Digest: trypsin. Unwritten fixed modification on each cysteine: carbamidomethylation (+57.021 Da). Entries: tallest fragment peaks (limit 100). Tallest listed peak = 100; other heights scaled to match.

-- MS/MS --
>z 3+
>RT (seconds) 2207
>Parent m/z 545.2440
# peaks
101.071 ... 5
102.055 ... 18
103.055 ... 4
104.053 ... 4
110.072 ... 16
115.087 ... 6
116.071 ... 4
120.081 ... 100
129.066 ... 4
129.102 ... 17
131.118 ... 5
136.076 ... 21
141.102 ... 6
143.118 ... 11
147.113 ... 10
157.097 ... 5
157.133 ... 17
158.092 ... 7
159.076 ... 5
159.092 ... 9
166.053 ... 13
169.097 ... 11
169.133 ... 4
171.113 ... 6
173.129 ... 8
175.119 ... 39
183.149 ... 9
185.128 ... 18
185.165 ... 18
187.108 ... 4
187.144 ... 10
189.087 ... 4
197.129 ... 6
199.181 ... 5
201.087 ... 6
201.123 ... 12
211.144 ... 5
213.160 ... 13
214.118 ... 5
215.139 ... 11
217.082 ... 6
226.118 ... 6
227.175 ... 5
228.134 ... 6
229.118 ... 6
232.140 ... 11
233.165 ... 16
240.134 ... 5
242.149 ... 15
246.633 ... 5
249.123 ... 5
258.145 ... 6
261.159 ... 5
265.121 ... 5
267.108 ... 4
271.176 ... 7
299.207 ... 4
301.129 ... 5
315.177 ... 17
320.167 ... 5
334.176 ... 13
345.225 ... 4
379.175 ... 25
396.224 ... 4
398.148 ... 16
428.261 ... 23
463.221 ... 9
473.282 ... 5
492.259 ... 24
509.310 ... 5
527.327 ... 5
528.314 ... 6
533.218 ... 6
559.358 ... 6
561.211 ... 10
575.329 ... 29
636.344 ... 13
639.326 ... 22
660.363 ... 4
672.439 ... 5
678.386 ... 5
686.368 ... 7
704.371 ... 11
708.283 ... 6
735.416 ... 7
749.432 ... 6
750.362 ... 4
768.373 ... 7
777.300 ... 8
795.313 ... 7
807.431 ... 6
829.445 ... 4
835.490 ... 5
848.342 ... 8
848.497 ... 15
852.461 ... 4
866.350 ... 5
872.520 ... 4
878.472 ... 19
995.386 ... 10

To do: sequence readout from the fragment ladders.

The 3+ precursor at m/z 545.2440 corresponds to a neutral mass of 1632.710 Da.

y series (read from the C-terminus; start 19.018, water plus a proton):
y1 175.119: +156.101 = R
y2 232.140: +57.021 = G
y3 379.175: +147.035 = M(+15.99)
y4 492.259: +113.084 = L/I
y5 639.326: +147.067 = F
y6 768.373: +129.047 = E
Subtract the last y ion from the whole peptide (MH+): 865.34 = an unassigned stretch

From the N-terminus, the b series, with one proton (1.007) as its origin:
b? 398.148: +397.141 = an unassigned stretch
b? 561.211: +163.063 = Y
b? 708.283: +147.072 = F
b? 795.313: +87.030 = S
b? 866.350: +71.037 = A
b? 995.386: +129.036 = E

These singly charged ions give only part of the sequence: [gap 397.141]YFSAEFLM[Oxidation]GR. I and L are not distinguished.

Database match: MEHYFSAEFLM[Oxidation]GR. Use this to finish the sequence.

397.141 = MEH (calculated 397.142)
Peptide mass: 1632.706 Da (calculated).

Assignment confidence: 99%
Labelled peaks:
m/z 120.081: imm. F
m/z 175.119: y1+
m/z 575.329: y5-CH4SO+
m/z 379.175: y3+
m/z 492.259: y4+
m/z 428.261: y4-CH4SO+
m/z 639.326: y5+
m/z 136.076: imm. Y
m/z 102.055: imm. E
m/z 315.177: y3-CH4SO+
m/z 110.072: imm. H
m/z 398.148: b3+
m/z 704.371: y6-CH4SO+
m/z 232.140: y2+
m/z 995.386: b8+
m/z 561.211: b4+
m/z 777.300: b6-H2O+
m/z 848.342: b7-H2O+
m/z 795.313: b6+
m/z 158.092: y1-NH3+
m/z 768.373: y6+
m/z 708.283: b5+
m/z 533.218: a4+
m/z 320.167: y5++
m/z 246.633: y4++
m/z 866.350: b7+
m/z 104.053: imm. M
m/z 750.362: y6-H2O+